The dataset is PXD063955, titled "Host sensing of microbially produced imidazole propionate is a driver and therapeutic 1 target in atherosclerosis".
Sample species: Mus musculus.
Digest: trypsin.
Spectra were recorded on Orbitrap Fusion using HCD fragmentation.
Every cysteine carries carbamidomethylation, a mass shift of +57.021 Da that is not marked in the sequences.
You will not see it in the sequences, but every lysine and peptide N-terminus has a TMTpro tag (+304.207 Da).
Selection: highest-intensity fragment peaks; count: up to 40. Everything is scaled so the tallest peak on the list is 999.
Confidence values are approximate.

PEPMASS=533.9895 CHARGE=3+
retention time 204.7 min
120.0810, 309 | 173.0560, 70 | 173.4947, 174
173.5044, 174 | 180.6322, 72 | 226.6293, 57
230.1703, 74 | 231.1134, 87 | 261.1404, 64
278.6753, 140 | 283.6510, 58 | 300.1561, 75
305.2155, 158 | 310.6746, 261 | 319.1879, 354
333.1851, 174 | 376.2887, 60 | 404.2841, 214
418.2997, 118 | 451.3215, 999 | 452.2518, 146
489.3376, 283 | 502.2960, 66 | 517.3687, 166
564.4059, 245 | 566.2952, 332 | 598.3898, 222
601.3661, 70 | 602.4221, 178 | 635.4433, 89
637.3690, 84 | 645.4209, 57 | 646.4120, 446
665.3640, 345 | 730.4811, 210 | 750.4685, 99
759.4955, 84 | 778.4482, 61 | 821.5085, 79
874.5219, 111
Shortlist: {"VLELDQFK": "98%"}
Modifications: only the fixed ones
Formula: C62[13C]14H124N12[15N]4O20
Theoretical neutral mass: 1598.9529 Da
Precursor error: -3.9 ppm
Bonds covered: 7 of 7
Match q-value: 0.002
Precursor neutral mass: 1598.947 Da
Residues the ladder does not order: none
Fragment matches: F immonium 120.08 | cleaved tag 305.22 | a1+ 376.29 | b1+ 404.28 | y1+ 451.32 | b2+ 517.37 | y2+ 598.39 | b3+ 646.41 | b4+ 759.50 | b5+ 874.52
Probable second peptide in the scan: M[+15.9949]NVLADALK (3+, m/z 533.65): y2+ 564.41 | b2+ 566.30 | y3+ 635.44 | b3+ 665.36 | y4+ 750.47 | b4+ 778.45 | y5+ 821.51